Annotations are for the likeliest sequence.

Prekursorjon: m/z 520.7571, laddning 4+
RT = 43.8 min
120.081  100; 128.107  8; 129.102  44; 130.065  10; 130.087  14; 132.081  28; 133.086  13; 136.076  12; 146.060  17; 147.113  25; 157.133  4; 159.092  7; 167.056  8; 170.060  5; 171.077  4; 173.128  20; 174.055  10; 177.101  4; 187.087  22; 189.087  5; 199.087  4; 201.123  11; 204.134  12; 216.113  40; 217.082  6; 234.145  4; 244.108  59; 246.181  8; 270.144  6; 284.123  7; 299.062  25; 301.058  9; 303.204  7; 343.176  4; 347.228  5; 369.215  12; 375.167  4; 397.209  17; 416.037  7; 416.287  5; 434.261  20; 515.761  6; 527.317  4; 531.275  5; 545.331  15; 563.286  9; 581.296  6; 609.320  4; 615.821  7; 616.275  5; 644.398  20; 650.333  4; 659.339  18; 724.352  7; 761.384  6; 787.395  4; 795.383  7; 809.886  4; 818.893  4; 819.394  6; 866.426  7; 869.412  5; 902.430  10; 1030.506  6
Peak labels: 120.081 imm(F), 244.108 b2, 129.102 y1-H2O, 216.113 a2, 147.113 y1, 173.128 VT-CO internal, 434.261 y4, 659.339 y11(2+), 130.087 y1-NH3, 136.076 imm(Y), 201.123 VT internal, 902.430 y7, 246.181 y2, 724.352 y12-NH3(2+), 615.821 y10(2+), 159.092 imm(W), 761.384 y13(2+), 217.082 TD internal, 1030.506 y8, 515.761 y8(2+), 819.394 y14(2+) M+1, 869.412 y15(2+), 347.228 y3, 616.275 b6, 189.087 ST internal, 787.395 y6, 650.333 y11-H2O(2+), 171.077 ST-H2O internal, 343.176 b3, 809.886 y14-H2O(2+), 818.893 y14(2+)
Interpretation: GWVTDGFSSLKDYW[Trp->Kynurenin]STVK
Posterior probability: 0.85
Runners-up: something else (prob. 0.15)
Mods: oxidation to kynurenine on W14 | Molecular formula: C96H138N22O30 | Precursor error: +2.1 ppm | Matched intensity: 60% | Organism: Homo sapiens | Observed mass: 2078.999 Da

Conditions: The material is from Homo sapiens. The study characterises the protein composition of HDL particles isolated from plasma of non-diabetic hemodialysis patients and compares it with HDL from healthy potential kidney donors. Label-free quantification identifies HDL proteins that are more or less abundant in hemodialysis patients. Experimental condition: material: HDL from plasma; clinical group: healthy control (potential kidney donor). Digest: trypsin. MS/MS acquired on Q Exactive.